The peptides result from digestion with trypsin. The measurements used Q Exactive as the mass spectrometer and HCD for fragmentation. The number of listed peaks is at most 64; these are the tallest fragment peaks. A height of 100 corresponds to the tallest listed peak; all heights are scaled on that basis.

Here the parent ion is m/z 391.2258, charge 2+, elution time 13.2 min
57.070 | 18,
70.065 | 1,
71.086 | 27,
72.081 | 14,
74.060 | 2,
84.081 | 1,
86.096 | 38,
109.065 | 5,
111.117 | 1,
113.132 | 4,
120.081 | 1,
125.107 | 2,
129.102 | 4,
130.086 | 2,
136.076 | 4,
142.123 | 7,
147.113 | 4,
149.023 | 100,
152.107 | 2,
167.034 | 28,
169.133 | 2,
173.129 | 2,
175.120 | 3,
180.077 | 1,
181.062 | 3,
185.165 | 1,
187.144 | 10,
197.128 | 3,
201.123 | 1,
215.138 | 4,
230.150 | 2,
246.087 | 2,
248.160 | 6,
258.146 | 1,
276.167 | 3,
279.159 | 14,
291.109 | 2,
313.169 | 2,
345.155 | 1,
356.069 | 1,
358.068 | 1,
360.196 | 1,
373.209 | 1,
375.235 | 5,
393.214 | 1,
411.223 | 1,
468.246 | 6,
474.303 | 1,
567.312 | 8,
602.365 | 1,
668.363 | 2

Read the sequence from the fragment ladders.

The neutral mass of the precursor (m/z 391.2258, 2+) is 780.437 Da.

We read the y series from the C-terminus, starting from water plus a proton (19.018):
y1 147.113: +128.095 = K
y2 248.160: +101.047 = T
y3 411.223: +163.063 = Y
y4 468.246: +57.023 = G
y5 567.312: +99.066 = V
y6 668.363: +101.051 = T
Subtracting the last y ion from MH+: 113.08 = L/I

Peptide matched to the spectrum: LTVGYTK, computed mass 780.438 Da. Telling L from I takes more than these masses.

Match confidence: 99%
Annotated peaks: 72.08 (imm(V)), 74.06 (imm(T)), 84.08 (imm(K-NH3)), 86.10 (imm(L/I)), 129.10 (y1-H2O), 130.09 (y1-NH3), 136.08 (imm(Y)), 147.11 (y1), 187.14 (a2), 197.13 (b2-H2O), 215.14 (b2), 230.15 (y2-H2O), 248.16 (y2), 258.15 (internal-TVG), 393.21 (y3-H2O), 411.22 (y3), 468.25 (y4), 567.31 (y5), 668.36 (y6)